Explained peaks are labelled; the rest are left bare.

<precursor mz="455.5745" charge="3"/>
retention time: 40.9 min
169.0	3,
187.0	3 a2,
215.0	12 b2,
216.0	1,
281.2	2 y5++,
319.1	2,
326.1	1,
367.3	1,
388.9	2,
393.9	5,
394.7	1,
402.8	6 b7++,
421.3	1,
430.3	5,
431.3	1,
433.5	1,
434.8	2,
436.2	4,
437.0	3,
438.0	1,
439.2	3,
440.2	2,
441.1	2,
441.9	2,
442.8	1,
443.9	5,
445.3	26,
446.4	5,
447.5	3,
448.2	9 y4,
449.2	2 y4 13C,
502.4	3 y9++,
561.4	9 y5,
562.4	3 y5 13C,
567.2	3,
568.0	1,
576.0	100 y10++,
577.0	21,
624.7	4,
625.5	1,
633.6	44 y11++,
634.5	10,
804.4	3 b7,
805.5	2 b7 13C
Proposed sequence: VDFKENALETAK
ID confidence: secure, 99%
Calculated monoisotopic mass: 1363.6983 Da
Matched intensity: 62%
Backbone bonds with an ion: 5 of 11
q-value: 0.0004
Measured neutral mass: 1363.702 Da
Residues the ladder does not order: K4-A7, E9-K12

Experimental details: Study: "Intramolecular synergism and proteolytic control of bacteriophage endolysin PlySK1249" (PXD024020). The study covers Streptococcus agalactiae FSL S3-026 and Streptococcus dysgalactiae subsp. equisimilis SK1249. The study examines how the multidomain architecture of the Streptococcus dysgalactiae phage endolysin PlySK1249 (amidase, LysM binding and CHAP endopeptidase domains) contributes to lysis and how host cell wall proteases cleave it. LC-MS/MS was used for three purposes: peptidoglycan digests from the full enzyme and truncated constructs, gel bands of proteolysed endolysin, and size-exclusion fractions of a cell wall protein extract, to identify the proteases. enzyme=trypsin. Fragment tolerance: 0.5 m/z.